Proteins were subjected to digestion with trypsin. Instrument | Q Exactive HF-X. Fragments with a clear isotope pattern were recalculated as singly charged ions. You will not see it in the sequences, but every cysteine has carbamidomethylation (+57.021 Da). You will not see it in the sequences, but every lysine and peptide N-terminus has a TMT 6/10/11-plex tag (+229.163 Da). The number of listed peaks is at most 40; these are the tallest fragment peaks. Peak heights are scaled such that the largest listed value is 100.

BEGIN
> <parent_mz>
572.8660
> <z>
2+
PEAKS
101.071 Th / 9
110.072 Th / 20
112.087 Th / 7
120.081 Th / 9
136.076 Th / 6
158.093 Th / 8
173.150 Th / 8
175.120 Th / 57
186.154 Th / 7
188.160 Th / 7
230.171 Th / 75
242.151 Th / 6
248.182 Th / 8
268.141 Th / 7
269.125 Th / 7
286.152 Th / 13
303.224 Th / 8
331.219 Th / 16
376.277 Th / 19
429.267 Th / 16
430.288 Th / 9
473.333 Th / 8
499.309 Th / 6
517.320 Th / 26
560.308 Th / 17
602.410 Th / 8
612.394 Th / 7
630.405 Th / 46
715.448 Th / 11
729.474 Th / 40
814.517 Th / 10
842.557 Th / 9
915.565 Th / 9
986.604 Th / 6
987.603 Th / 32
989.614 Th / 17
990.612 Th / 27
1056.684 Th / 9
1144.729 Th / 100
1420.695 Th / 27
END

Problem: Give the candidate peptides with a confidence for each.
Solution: TVSLVLQR
Match confidence: 0.99

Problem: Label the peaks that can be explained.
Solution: [(101.071, "Q immonium"), (112.087, "R-17 immonium"), (158.093, "y1-17"), (175.120, "y1"), (230.171, "tag ion"), (286.152, "y2-17"), (303.224, "a1"), (331.219, "b1"), (430.288, "b2"), (499.309, "b3-18"), (517.320, "b3"), (602.410, "a4"), (612.394, "b4-18"), (630.405, "b4"), (715.448, "y6"), (729.474, "b5"), (814.517, "y7"), (842.557, "b6"), (1144.729, "p")]

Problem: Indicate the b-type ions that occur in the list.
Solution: b1, b2, b3, b4, b5 and b6.